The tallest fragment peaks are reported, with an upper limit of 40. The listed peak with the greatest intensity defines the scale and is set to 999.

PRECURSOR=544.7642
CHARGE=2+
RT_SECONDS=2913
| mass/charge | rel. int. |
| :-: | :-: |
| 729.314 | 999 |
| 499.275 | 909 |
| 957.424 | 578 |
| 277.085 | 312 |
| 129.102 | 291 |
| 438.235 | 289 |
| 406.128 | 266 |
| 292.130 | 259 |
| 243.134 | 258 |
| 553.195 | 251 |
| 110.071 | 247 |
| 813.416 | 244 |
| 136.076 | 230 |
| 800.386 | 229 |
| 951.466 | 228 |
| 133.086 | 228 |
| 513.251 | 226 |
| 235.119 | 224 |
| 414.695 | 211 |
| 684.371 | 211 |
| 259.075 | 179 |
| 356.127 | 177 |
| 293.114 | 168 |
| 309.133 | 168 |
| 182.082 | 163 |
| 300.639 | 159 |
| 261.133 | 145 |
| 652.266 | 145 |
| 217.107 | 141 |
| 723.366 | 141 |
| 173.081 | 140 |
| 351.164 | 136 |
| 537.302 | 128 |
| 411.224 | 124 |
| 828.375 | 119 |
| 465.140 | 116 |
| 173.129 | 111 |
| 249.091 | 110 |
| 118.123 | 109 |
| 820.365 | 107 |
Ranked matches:
* HPMPHEVEI, very high
PTMs: none | Monoisotopic mass: 1087.5121 Da | Share of listed intensity explained: 37% | Cleavages seen: 7 of 8 | Organism: Homo sapiens | Order not shown by the fragments: P4-H5
Marked peaks: 110.071: H immonium, 217.107: b2-H2O, 235.119: b2, 243.134: y2-H2O, 300.639: b5++, 414.695: b7++, 723.366: y6, 729.314: b6, 800.386: a7, 828.375: b7, 951.466: y8, 957.424: b8
Probable co-eluting peptide: M[+15.9949]EEFVKQY, charge 2, m/z 545.25; its peaks: 182.082: y1, 277.085: b2, 406.128: b3, 438.235: y3, 537.302: y4, 553.195: b4, 652.266: b5, 684.371: y5, 813.416: y6

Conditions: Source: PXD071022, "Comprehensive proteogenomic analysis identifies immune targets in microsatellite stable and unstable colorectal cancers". Sampled organism(s): Homo sapiens. Sample conditions: material: primary tumor tissue (rectum); clinical group: rectum adenocarcinoma; extract: HLA class I peptides (W6/32 immunoprecipitation). The samples were not digested with a protease. Source instrument: Orbitrap Ascend.